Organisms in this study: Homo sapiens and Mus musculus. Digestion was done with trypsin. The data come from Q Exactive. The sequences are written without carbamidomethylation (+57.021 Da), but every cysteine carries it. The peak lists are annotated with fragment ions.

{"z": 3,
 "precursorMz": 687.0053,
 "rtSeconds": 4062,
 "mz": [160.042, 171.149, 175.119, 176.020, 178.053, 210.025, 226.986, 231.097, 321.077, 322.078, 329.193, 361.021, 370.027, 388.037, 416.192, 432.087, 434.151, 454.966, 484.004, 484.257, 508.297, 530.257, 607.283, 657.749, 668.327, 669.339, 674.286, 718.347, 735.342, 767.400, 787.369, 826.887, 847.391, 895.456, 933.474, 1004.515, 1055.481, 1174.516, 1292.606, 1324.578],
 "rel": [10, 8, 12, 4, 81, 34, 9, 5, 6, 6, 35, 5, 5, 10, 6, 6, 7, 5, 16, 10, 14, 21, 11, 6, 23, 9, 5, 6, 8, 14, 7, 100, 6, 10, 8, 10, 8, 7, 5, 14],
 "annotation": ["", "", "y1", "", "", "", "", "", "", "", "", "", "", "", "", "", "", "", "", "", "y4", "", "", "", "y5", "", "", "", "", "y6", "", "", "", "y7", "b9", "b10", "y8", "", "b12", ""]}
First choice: VREVFGSGTACQVCPVHR
How sure: 0.90
Mods: only the fixed ones | Molecular formula: C86H139N29O26S2 | Monoisotopic mass: 2057.9887 Da | Explained intensity: 18% | Backbone bonds with an ion: 7 of 17 | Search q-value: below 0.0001 | Protein: Branched-chain-amino-acid aminotransferase, mitochondrial (BCAT2, O15382) | Residues: 332-349 | Observed mass: 2057.994 Da